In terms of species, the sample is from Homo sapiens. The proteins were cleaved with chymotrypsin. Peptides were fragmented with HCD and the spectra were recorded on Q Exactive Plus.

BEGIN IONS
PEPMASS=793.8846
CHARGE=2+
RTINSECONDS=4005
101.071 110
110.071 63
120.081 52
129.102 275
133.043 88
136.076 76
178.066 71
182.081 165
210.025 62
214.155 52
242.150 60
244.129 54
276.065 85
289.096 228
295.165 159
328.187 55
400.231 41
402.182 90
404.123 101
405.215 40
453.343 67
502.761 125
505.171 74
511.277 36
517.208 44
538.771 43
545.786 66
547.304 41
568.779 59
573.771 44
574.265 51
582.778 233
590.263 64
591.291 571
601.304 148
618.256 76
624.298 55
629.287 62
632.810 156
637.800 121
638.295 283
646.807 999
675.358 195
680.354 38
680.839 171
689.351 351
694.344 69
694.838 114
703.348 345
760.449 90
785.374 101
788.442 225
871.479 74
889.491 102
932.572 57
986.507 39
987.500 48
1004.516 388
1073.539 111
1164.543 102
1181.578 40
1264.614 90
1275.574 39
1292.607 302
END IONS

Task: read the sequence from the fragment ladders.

The precursor is at m/z 793.8846, its charge is 2+, and its neutral mass is 1585.755 Da.

b-ion series, N-terminus onward, starting at 1.007 (a proton):
b2 244.129: +243.122 = perhaps D + K, or R + S (order unknown)
b3 400.231: +156.102 = R
b4 547.304: +147.073 = F
b5 675.358: +128.054 = Q
b6 788.442: +113.084 = L/I
b7 889.491: +101.049 = T
b8 1004.516: +115.025 = D
b9 1164.543: +160.027 = C(+57.02)
b10 1292.607: +128.064 = Q
Going from the last b ion to the whole peptide (MH+ minus water): 276.14 = perhaps L/I + Y (order unknown)

Reading, N- to C-terminus: <243.122>RFQLTDC[+57.0215]Q<276.14> (unresolved stretches are given as masses). I and L are not distinguished.

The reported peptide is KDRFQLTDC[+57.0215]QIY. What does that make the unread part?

243.122 Da is KD, whose residues add up to 243.122.
276.14 Da is IY, whose residues add up to 276.147.
Total: 1585.756 Da calculated, 1585.755 Da from the precursor.

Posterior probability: 99%
Fragment annotation: 101.07 is imm. Q, 120.08 is imm. F, 133.04 is imm. C(cam), 136.08 is imm. Y, 182.08 is y1, 214.16 is QL-CO internal, 242.15 is QL internal, 244.13 is b2, 276.07 is DC[+57.0215] internal, 289.10 is C[+57.0215]Q internal, 295.17 is y2, 400.23 is b3, 402.18 is C[+57.0215]QI internal, 404.12 is DC[+57.0215]Q internal, 405.22 is y3-H2O, 502.76 is b8^2+, 505.17 is TDC[+57.0215]Q internal, 517.21 is DC[+57.0215]QI internal, 547.30 is b4, 573.77 is b9-H2O^2+, 574.27 is b9-NH3^2+, 582.78 is b9^2+, 637.80 is b10-H2O^2+, 638.30 is b10-NH3^2+, 646.81 is b10^2+, 675.36 is b5, 694.34 is b11-H2O^2+, 694.84 is b11-NH3^2+, 703.35 is b11^2+, 760.45 is a6, 785.37 is precursor-NH3^2+, 788.44 is b6, 871.48 is b7-H2O, 889.49 is b7, 986.51 is b8-H2O, 1004.52 is b8, 1164.54 is b9, 1264.61 is a10, 1275.57 is b10-NH3, 1292.61 is b10